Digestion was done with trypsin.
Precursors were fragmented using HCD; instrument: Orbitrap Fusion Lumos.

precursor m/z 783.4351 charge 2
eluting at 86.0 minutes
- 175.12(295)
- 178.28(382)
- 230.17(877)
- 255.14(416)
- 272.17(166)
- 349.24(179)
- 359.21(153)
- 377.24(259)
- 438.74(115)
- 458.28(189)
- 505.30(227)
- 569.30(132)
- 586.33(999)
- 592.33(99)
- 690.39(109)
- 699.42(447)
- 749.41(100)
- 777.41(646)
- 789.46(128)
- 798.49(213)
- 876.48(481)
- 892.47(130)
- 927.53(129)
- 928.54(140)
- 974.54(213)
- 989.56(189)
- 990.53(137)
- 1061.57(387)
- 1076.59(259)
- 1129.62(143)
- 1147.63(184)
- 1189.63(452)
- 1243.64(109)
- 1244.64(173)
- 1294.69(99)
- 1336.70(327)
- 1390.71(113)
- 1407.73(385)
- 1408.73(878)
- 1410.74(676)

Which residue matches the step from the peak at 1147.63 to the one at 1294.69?
The two peaks differ by 147.06; this matches phenylalanine (F), residue mass 147.07.

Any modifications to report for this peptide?
Yep: a TMT 6/10/11-plex tag on the N-terminus.

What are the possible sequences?
[TMT6plex]-FQSGQVLSAFPR
Confidence: confident, 99%
Other candidates: none

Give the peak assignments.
[(230.17, "cleaved tag"), (777.41, "b5"), (876.48, "b6"), (1189.63, "y11"), (255.14, "y2-17"), (1061.57, "y10"), (175.12, "y1"), (377.24, "b1"), (1076.59, "b8"), (505.30, "b2"), (974.54, "y9"), (989.56, "b7"), (1147.63, "b9"), (349.24, "a1"), (272.17, "y2"), (1129.62, "b9-18"), (789.46, "y7"), (690.39, "y6"), (749.41, "a5"), (592.33, "b3"), (1294.69, "b10")]

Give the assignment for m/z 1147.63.
The signal at m/z 1147.63 corresponds to b9, namely the first 9 residues (FQSGQVLSA), charge 1+.

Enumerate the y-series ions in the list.
y1, y2, y6, y7, y9, y10 and y11.